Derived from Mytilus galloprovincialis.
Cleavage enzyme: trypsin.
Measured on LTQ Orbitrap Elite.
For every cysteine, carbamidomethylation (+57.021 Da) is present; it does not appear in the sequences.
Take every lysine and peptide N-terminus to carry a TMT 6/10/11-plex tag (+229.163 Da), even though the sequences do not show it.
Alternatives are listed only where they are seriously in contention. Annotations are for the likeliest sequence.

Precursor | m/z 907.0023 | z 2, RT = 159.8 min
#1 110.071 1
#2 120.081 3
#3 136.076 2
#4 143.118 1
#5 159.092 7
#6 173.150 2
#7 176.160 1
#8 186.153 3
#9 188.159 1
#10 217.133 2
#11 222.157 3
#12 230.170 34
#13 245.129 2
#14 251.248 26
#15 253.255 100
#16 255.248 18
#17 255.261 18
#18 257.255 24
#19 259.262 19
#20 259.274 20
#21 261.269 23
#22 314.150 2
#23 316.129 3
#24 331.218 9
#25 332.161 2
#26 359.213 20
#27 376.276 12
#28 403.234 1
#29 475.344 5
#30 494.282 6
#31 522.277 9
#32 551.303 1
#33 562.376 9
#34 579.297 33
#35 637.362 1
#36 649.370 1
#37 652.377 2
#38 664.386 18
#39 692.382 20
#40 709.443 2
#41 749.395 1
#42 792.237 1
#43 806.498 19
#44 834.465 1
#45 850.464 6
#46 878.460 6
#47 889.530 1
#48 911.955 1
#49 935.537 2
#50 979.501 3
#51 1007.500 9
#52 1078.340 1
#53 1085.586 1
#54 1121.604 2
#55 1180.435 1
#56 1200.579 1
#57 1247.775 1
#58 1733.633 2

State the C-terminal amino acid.
That is lysine (K).

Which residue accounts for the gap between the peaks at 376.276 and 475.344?
Gap: 99.068 | Match: valine (V) | Residue mass: 99.068

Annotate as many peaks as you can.
120.081 = imm. F, 136.076 = imm. Y, 159.092 = imm. W, 230.170 = cleaved tag, 314.150 = internal-PFS-H2O, 331.218 = a1+, 332.161 = internal-PFS, 359.213 = b1+, 376.276 = y1+, 475.344 = y2+, 494.282 = a2+, 522.277 = b2+, 551.303 = a3+, 562.376 = y3+, 579.297 = b3+, 637.362 = y9-H2O++, 664.386 = a4+, 692.382 = b4+, 709.443 = y4+, 806.498 = y5+, 850.464 = a5+, 878.460 = b5+, 935.537 = y6+, 979.501 = a6+, 1007.500 = b6+

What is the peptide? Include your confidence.
EYGIWEPFSVK
Confidence: 0.99
Close rivals: none

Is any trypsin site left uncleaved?
Missed sites: 0.

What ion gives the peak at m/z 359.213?
m/z: 359.213 | Ion: b1+ | Description: the first residue (E), charge 1+

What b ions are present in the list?
b1, b2, b3, b4, b5 and b6.